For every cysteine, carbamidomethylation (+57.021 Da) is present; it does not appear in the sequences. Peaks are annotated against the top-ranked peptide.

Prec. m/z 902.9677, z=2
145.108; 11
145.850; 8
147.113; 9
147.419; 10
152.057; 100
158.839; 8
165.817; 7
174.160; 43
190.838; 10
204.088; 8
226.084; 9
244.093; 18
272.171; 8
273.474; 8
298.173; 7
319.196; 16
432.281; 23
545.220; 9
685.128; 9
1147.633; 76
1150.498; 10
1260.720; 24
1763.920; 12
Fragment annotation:
147.113 → y1
319.196 → y3
432.281 → y4
545.220 → b5
1147.633 → y11
1260.720 → y12
Sequence: DSVNELSNSNSLLLATK
Posterior probability: 0.90
Formula: C75H129N21O30 | Theoretical neutral mass: 1803.9214 Da | Precursor error: -0.3 ppm | Explained intensity: 35% | Cleavages seen: 5 of 16 | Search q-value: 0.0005 | Source protein: MYOsin heavy chain structural genes (myo-5, Q21000) | Precursor neutral mass: 1803.921 Da | Residues whose order the peaks leave open: D1-E5, S7-L13, A15-T16

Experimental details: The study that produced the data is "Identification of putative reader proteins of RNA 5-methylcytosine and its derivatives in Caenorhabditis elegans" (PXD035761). The material is from Caenorhabditis elegans. Recorded for this sample: material: whole worm lysate, RNA bait pulldown; time: gravid adult; medium: NGM plates with E. coli HB101. Digestion enzyme: trypsin. Spectrometer: Q Exactive. The peak lists were processed by MaxQuant, which moves fragments of known charge to their 1+ m/z.